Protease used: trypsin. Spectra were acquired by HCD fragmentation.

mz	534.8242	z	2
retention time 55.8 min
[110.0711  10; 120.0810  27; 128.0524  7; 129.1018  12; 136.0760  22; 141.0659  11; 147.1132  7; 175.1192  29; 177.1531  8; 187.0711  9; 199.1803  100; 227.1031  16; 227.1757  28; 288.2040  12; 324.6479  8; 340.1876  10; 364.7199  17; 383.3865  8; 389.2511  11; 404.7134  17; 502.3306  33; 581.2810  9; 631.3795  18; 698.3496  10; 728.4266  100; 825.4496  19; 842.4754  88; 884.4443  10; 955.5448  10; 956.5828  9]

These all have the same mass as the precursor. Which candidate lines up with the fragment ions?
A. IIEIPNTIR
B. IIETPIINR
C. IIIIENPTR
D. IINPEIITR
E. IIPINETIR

Answer: D
In terms of matched b and y ions, the counts are 6 for A, 4 for B, 4 for C, 8 for D and 6 for E.

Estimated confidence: very strong, 99%
Explained peaks:
y1 175.12
a2 199.18
internal PE 227.10
b2 227.18
internal PEI 340.19
y6++ 364.72
y3 389.25
y4 502.33
y5 631.38
y6 728.43
y7-NH3 825.45
y7 842.48